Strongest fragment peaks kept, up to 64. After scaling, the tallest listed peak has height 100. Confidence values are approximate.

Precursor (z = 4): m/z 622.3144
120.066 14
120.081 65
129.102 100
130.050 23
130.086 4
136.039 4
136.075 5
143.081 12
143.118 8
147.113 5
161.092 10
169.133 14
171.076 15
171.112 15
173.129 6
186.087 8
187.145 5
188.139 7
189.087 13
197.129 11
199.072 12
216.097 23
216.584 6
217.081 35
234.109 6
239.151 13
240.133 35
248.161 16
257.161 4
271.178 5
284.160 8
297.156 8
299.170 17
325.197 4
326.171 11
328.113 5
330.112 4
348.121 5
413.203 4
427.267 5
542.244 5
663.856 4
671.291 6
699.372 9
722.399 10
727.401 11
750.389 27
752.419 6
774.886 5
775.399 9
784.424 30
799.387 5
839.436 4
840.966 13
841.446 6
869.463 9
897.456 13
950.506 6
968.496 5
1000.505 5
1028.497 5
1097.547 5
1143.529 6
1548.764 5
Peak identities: 120.066: y_1 | 120.081: F immonium | 143.118: a_2 | 171.112: b_2 | 216.097: y_2-H2O | 217.081: y_2-NH3 | 234.109: y_2 | 271.178: a_3 | 297.156: PAQ internal | 299.170: b_3 | 325.197: PAR internal | 326.171: PVE internal | 348.121: y_3-NH3 | 413.203: PVES internal | 427.267: b_4 | 542.244: PVESE internal | 671.291: PVESEE internal | 752.419: b_7 | 950.506: b_9-H2O | 968.496: b_9 | 1097.547: b_10
ID: LGQKPVESEEKPARPAQEFMNT
Conf.: fairly high, 90%
Modified residues: none | Theoretical neutral mass: 2485.2271 Da | Precursor error: +0.6 ppm | Order not shown by the fragments: L1-G2, P5-E7, S8-E9, K11-M20

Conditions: Conditions of this sample: material: conidial surface peptides (trypsin shaving); medium: potato dextrose agar. Proteins were cut into peptides with trypsin. Spectra were acquired on Q Exactive HF.